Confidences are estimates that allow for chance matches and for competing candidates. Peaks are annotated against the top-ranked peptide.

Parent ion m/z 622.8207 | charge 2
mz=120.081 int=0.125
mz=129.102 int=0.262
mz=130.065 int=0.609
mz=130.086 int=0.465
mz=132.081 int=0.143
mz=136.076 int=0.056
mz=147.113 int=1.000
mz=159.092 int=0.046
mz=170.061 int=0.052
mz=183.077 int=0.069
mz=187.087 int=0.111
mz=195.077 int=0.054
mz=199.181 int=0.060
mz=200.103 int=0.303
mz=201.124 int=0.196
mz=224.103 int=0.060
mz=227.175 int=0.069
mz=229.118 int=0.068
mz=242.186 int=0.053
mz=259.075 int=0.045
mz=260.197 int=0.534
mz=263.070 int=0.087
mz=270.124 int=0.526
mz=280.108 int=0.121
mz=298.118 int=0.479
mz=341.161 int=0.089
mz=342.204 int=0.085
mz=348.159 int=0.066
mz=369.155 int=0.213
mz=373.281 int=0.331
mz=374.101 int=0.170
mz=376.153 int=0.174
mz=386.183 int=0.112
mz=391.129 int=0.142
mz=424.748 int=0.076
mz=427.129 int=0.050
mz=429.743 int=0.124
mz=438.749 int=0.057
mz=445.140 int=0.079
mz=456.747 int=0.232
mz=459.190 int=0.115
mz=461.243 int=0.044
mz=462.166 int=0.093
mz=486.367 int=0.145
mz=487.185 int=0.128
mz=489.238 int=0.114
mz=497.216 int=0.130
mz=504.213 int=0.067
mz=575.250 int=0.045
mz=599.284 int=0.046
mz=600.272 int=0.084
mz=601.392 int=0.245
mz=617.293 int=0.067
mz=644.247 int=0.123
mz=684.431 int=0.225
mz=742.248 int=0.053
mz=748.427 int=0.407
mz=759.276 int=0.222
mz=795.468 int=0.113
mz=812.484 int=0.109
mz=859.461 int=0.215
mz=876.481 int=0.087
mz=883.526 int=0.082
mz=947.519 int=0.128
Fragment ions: [(129.102, "y1-H2O"), (130.086, "y1-NH3"), (147.113, "y1"), (159.092, "imm. W"), (199.181, "int. II-CO"), (200.103, "int. AQ"), (201.124, "int. DI-CO"), (227.175, "int. II"), (229.118, "int. DI"), (242.186, "y2-H2O"), (260.197, "y2"), (263.070, "int. M(ox)D"), (270.124, "a2"), (280.108, "b2-H2O"), (298.118, "b2"), (341.161, "a3"), (342.204, "int. DII"), (369.155, "b3"), (373.281, "y3"), (376.153, "int. M(ox)DI"), (386.183, "int. WAQ"), (391.129, "int. QM(ox)D"), (429.743, "y7-H2O²⁺"), (438.749, "y7²⁺"), (462.166, "int. AQM(ox)D"), (486.367, "y4"), (489.238, "int. M(ox)DII"), (497.216, "b4"), (504.213, "int. QM(ox)DI"), (601.392, "y5"), (644.247, "b5"), (684.431, "y6-CH4SO"), (742.248, "b6-NH3"), (748.427, "y6"), (759.276, "b6"), (812.484, "y7-CH4SO"), (859.461, "y7-NH3"), (876.481, "y7"), (883.526, "y8-CH4SO"), (947.519, "y8")]
Hits:
1) (pyro)-QWAQM(ox)DIIIK: 99%
PTMs: cyclisation to pyroglutamate on the N-terminus and oxidation on M5 | Molecular formula: C57H89N13O16S | Calculated monoisotopic mass: 1243.6271 Da | Intensity explained: 75% | Cleavages seen: 8 of 9 | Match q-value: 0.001 | Order taken from the database: Q1-W2

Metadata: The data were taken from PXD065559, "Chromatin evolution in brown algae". Nuclei isolation and acid extraction of histones, TCA precipitation, short run on 14% SDS-PAGE, in-gel trypsin digestion; nanoLC-MS/MS on C18 with Orbitrap Astral (DDA, HCD) or Orbitrap Exploris 480. Conditions of this sample: organism: Undaria pinnatifida; medium: Provasoli enriched seawater; extract: acid-extracted histones, in-gel trypsin digest; method: Orbitrap Astral, data-dependent acquisition. Digestion protease: trypsin. Fragmentation method: HCD.